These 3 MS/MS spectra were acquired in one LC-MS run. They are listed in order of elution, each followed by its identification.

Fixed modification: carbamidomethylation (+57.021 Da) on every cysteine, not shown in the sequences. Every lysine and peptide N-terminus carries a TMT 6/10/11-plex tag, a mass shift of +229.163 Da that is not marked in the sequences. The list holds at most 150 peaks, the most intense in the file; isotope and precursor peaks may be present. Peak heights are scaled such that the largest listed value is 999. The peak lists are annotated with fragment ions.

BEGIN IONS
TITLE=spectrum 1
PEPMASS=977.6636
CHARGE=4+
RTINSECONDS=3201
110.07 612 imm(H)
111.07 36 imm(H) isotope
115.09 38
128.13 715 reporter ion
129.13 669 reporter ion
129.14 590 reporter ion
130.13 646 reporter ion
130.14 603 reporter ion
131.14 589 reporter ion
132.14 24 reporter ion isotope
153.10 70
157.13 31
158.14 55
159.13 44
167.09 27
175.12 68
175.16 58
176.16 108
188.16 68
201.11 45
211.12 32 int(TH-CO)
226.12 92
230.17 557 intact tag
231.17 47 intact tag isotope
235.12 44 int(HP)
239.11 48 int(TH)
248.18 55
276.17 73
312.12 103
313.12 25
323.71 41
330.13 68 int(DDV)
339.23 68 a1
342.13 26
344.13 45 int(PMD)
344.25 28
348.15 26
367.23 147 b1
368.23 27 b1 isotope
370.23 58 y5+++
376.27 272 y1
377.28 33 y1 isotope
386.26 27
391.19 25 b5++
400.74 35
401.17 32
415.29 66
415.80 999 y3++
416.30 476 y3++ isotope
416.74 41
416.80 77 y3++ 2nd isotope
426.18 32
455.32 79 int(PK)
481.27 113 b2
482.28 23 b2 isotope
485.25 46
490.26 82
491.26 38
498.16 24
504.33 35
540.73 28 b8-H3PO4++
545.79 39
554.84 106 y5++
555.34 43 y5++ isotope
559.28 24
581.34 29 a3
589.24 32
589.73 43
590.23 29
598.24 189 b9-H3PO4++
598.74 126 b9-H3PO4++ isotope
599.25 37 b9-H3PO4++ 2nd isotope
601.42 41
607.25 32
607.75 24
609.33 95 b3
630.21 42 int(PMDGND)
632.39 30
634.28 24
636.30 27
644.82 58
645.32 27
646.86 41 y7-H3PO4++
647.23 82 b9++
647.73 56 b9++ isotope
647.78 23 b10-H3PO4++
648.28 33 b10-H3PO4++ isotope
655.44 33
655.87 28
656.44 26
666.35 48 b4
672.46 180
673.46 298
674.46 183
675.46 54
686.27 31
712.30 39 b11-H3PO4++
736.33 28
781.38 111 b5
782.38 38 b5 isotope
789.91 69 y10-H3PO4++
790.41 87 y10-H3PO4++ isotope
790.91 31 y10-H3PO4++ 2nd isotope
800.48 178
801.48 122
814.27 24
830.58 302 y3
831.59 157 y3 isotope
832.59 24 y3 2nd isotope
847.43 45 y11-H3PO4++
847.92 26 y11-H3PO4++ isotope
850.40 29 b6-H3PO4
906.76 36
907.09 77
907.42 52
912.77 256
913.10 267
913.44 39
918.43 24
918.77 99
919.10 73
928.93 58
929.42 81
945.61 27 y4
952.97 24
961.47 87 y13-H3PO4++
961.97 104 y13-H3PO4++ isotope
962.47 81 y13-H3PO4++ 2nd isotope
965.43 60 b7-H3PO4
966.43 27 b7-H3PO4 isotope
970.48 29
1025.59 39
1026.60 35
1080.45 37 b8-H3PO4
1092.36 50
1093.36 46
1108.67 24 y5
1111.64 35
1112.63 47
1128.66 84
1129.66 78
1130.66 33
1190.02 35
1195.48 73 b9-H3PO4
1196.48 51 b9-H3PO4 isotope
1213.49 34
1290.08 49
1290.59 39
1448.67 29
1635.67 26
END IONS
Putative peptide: HNQGDS(ph)DDDVEETHPMDGNDS(ph)DYDPKK
Confidence in the match: 95%
Not ruled out: HNQGDS(ph)DDDVEET(ph)HPMDGNDSDYDPKK (5%)
Positional isomers that this scan does not fully resolve.

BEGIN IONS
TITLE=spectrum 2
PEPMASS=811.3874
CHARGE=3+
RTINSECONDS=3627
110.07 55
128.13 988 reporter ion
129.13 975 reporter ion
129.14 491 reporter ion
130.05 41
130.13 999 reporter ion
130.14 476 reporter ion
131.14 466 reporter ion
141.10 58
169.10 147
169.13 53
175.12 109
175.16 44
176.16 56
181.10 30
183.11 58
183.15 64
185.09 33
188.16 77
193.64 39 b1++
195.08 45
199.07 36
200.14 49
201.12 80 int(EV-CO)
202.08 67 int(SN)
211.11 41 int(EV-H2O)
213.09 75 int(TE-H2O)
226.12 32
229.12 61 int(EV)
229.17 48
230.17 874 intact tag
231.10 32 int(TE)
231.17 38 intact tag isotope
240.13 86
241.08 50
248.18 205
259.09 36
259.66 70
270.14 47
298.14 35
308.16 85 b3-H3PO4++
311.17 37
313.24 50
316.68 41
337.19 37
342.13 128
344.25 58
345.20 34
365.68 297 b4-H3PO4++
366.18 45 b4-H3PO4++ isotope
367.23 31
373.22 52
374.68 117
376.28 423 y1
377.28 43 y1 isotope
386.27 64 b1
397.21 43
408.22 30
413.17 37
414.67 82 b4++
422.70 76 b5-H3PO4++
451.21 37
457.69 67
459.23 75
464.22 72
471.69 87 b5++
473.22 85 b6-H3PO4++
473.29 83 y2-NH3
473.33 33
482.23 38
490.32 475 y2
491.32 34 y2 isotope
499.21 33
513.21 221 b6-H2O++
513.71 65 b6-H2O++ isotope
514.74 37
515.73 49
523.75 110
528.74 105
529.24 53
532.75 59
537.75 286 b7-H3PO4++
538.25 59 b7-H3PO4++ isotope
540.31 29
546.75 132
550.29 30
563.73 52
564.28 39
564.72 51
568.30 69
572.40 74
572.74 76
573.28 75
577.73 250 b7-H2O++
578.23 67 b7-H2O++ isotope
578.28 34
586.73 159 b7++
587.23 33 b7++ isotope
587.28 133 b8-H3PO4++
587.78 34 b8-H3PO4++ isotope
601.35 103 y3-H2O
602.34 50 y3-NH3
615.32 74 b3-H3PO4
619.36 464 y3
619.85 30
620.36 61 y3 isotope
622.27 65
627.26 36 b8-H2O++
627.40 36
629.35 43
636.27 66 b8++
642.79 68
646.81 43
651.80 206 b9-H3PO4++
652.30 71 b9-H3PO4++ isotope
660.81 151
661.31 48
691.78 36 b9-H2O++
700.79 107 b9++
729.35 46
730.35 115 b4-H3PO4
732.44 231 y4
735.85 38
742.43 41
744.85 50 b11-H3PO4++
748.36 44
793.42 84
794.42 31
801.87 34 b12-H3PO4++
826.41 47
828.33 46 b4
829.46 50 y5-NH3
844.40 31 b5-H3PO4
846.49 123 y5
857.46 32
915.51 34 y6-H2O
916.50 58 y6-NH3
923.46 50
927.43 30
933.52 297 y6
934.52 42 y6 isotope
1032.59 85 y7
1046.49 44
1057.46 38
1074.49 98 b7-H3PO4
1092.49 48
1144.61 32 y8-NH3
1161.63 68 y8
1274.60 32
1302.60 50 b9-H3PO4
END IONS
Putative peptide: RCS(ph)DNTEVEVSNLENK
Confidence in the match: 99%

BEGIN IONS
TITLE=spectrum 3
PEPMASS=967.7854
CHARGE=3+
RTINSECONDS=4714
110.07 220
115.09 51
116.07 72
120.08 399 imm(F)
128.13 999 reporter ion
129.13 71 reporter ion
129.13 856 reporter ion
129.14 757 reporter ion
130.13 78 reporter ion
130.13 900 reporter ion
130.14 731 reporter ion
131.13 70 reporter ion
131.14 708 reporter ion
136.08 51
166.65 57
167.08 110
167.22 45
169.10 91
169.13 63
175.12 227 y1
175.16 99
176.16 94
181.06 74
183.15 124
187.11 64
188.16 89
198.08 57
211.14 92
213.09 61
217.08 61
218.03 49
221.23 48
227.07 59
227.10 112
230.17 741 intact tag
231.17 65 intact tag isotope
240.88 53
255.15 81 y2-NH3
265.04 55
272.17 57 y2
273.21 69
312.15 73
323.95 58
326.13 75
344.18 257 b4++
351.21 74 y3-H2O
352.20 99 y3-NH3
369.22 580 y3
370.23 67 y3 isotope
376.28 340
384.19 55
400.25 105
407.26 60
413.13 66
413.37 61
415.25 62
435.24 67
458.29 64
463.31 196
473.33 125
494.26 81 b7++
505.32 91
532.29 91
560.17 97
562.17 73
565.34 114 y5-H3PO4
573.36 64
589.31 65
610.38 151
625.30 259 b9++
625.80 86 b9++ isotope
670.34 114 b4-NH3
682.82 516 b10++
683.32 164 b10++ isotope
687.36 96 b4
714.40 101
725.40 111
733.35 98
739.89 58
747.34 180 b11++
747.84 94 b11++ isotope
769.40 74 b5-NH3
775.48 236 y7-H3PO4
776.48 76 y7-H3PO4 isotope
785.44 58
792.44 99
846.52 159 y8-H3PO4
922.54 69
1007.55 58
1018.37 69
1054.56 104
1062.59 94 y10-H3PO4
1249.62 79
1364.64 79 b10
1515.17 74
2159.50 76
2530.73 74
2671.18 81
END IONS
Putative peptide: GREDVSNFDDEFTSEAPILT(ph)PPR
Confidence in the match: 99%

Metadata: Sampled organism(s): Homo sapiens. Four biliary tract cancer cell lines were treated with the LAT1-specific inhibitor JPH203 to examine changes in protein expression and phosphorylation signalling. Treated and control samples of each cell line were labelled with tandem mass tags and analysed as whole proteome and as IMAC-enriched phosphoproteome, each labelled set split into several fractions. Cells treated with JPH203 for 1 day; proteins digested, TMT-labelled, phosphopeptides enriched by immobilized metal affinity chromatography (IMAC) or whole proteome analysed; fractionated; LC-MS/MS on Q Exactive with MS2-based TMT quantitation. The sample: strain: KKU-213; material: biliary tract cancer cells; extract: IMAC phosphopeptide enrichment. enzyme=trypsin. The experiment used Q Exactive as its mass spectrometer.